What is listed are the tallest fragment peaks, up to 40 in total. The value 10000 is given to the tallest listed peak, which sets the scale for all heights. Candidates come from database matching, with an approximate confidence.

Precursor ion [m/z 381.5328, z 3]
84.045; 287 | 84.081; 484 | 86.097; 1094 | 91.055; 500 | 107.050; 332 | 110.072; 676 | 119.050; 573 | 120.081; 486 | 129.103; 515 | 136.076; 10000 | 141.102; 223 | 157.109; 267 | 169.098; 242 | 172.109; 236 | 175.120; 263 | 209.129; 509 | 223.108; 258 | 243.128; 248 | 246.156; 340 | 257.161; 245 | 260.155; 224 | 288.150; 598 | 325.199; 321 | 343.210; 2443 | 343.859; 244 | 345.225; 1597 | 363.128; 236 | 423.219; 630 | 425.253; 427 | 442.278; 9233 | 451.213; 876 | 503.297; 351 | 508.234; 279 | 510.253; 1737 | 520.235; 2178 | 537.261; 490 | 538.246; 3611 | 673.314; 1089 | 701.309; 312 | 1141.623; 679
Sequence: RMYSYPARV
P(correct): 0.99
Formula: C51H79N15O13S; Calculated mass: 1141.5702 Da; Explained intensity: 74%; Source protein: Heterogeneous nuclear ribonucleoproteins C1/C2 (HNRNPC, P07910); Neutral mass: 1141.577 Da
Peak identities: 345.225 y3, 442.278 y4, 288.150 b2, 451.213 b3, 538.246 b4, 701.309 b5, 257.161 y2-NH3, 425.253 y4-NH3, 520.235 b4-H2O, 260.155 a2, 423.219 a3, 510.253 a4, 673.314 a5, 141.102 int(PA-CO), 169.098 int(PA), 325.199 int(PAR), 136.076 Y immonium

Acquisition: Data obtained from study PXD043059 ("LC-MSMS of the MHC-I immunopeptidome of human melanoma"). The sample derives from Homo sapiens. Experimental condition: extract: MHC class I immunoprecipitated peptides. Digestion enzyme: none used. Mass spectrometer: orbitrap.